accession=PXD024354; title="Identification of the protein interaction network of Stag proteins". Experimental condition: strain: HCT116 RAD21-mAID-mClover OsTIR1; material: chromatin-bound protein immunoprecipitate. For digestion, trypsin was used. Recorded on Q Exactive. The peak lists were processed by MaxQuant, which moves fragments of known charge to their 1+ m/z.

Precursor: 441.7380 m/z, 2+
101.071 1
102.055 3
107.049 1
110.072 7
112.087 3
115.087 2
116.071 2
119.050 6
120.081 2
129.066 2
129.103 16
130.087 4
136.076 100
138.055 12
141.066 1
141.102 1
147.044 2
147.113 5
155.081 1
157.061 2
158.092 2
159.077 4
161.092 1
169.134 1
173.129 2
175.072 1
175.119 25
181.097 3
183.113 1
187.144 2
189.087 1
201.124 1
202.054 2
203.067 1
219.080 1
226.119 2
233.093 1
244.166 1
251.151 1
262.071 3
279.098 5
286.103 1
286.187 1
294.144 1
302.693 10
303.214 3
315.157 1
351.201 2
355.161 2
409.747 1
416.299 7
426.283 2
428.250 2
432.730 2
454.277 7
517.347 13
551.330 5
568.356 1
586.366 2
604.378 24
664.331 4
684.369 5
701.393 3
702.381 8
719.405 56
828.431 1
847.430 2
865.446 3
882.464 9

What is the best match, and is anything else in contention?
YDSTRIK, fairly confident; or YDSTIRK, doubtful

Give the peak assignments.
- 112.09: imm R-NH3
- 129.10: y1-H2O
- 130.09: y1-NH3
- 136.08: imm Y
- 147.11: y1
- 161.09: int. ST-CO
- 175.07: int. DS-CO
- 189.09: int. ST
- 203.07: int. DS
- 279.10: b2
- 302.69: y5++
- 351.20: y6-H2O++
- 416.30: y3
- 432.73: p-H2O++
- 517.35: y4
- 586.37: y5-H2O
- 604.38: y5
- 701.39: y6-H2O
- 702.38: y6-NH3
- 719.41: y6
- 882.46: p